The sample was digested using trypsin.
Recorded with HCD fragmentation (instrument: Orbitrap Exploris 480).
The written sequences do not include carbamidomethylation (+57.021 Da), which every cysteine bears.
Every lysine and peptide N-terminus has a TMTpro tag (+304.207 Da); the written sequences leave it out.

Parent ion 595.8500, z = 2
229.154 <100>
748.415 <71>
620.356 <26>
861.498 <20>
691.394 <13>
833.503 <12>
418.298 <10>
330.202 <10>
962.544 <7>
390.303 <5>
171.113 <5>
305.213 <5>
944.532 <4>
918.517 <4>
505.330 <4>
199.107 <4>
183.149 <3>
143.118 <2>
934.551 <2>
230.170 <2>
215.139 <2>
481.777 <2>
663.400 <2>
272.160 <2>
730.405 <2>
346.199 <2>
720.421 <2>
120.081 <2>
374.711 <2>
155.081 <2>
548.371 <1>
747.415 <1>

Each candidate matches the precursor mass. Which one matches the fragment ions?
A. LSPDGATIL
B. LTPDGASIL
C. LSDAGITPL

(C)

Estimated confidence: 0.99
Annotated peaks: 229.15 y2 | 330.20 y3 | 418.30 b1 | 505.33 b2 | 620.36 b3 | 691.39 b4 | 748.42 b5 | 861.50 b6 | 962.54 b7 | 730.41 b5-H2O | 944.53 b7-H2O | 390.30 a1 | 663.40 a4 | 720.42 a5 | 833.50 a6 | 934.55 a7 | 143.12 internal-GI-CO | 171.11 internal-GI | 199.11 internal-TP | 215.14 internal-IT | 272.16 internal-GIT | 305.21 intact tag